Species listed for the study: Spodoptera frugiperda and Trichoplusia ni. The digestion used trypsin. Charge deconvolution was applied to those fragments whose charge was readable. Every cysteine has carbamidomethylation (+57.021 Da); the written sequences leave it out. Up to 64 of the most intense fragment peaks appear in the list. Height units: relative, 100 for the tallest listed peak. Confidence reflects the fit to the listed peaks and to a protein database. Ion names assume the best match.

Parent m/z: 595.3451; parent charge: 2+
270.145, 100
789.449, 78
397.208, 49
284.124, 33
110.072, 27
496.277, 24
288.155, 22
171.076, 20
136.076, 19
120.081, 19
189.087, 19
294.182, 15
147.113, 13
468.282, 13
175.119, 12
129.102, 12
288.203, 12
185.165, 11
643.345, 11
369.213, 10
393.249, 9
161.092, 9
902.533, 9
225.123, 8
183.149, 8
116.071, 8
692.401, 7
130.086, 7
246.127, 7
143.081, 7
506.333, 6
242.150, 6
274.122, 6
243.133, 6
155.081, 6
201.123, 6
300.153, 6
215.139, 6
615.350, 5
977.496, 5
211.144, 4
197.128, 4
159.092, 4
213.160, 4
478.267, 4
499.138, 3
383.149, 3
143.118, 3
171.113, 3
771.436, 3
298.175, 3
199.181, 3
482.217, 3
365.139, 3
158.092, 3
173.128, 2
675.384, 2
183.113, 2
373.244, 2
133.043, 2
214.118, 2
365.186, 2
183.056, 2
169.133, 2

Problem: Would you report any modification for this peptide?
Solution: None.

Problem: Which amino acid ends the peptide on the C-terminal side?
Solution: Lysine (K).

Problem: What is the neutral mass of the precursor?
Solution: The expression (m/z − 1.00728) × 2 evaluates to 1188.676 Da.

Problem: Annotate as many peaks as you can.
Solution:
| m/z | ion |
|---|---|
| 147.113 | y1 +K |
| 294.182 | y2 +F |
| 393.249 | y3 +V |
| 506.333 | y4 +L |
| 692.401 | y6 +GE |
| 789.449 | y7 +P |
| 902.533 | y8 +I |
| 189.087 | b2 +ST |
| 288.155 | b3 +V |
| 129.102 | y1-H2O |
| 130.086 | y1-NH3 |
| 771.436 | y7-H2O |
| 171.076 | b2-H2O |
| 270.145 | b3-H2O |
| 161.092 | a2 |
| 155.081 | PG internal |
| 173.128 | TV-CO internal |
| 183.113 | TV-H2O internal |
| 183.149 | IP-CO internal |
| 185.165 | VI-CO internal |
| 201.123 | TV internal |
| 211.144 | IP internal |
| 213.160 | VI internal |
| 215.139 | EL-CO internal |
| 225.123 | EL-H2O internal |
| 243.133 | EL internal |
| 284.124 | PGE internal |
| 300.153 | GEL internal |
| 397.208 | IPGE internal |
| 496.277 | PGELV internal |
| 643.345 | PGELVF internal |
| 120.081 | immonium F |

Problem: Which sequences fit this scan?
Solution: STVIPGELVFK (99%)

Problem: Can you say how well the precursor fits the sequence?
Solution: Against the calculated m/z of 595.3450, the error is +0.2 ppm.